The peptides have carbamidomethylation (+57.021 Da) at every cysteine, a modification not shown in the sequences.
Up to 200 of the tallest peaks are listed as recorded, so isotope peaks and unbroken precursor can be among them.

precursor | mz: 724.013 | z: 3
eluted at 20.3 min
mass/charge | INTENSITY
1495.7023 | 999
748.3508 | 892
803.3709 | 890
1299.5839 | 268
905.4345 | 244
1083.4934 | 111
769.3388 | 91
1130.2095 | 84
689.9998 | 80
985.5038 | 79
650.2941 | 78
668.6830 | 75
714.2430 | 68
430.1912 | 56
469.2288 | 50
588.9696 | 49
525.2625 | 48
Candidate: SSSVSVQPVSEDAKEDYQSK (0.90)
Elemental formula: C90H144N24O38
Calculated monoisotopic mass: 2169.0073 Da
Intensity explained: 88%
Bonds covered: 6 of 19
Residues whose order the peaks leave open: S1-V4, S5-Q7, P8-V9, S10-E11, D12-K14, E15-D16, Y17-K20
What each peak is: 430.1912 is b5-H2O+, 525.2625 is y4+, 650.2941 is y11++, 748.3508 is y13++, 769.3388 is y6+, 803.3709 is y14-H2O++, 905.4345 is y16++, 1083.4934 is y9+, 1299.5839 is y11+, 1495.7023 is y13+

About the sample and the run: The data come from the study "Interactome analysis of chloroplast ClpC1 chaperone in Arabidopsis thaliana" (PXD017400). This one is from Arabidopsis thaliana. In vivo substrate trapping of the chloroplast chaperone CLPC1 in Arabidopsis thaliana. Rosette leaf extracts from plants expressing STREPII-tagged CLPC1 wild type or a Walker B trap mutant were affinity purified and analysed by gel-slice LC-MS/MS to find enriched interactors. Conditions of this sample: material: rosette leaf, StrepTactin affinity eluate. enzyme=trypsin. The measurements were made on Q Exactive.